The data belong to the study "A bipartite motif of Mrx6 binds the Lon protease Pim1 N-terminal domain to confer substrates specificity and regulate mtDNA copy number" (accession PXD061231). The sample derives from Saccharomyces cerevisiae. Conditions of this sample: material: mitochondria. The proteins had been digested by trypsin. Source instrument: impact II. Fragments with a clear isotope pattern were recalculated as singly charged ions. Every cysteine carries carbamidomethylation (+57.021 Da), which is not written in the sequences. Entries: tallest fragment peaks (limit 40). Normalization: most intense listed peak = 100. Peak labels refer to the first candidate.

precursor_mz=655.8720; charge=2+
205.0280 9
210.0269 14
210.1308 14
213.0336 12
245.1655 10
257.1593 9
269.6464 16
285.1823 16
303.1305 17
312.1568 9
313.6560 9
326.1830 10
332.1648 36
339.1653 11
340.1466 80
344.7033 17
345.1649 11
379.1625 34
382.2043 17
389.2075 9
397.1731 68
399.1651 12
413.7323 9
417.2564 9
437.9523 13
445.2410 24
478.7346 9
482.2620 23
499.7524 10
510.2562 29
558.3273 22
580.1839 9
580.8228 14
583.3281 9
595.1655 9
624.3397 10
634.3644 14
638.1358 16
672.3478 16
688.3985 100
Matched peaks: 688.3985 = y6, 340.1466 = b3, 397.1731 = b4, 379.1625 = b4-H2O, 510.2562 = b5, 445.2410 = internal-LPAY, 482.2620 = a5, 344.7033 = y6^2+, 312.1568 = a3
Hits:
1) (pyro)-QDLGLLPAYIPK - 0.90
Mods: cyclisation to pyroglutamate on the N-terminus
Elemental formula: C63H99N13O17
Source protein: Required for respiratory growth protein 1, mitochondrial (RRG1, Q12167)
Position in protein: 132-143
Order not shown by the fragments: Q1-L3, P7-K12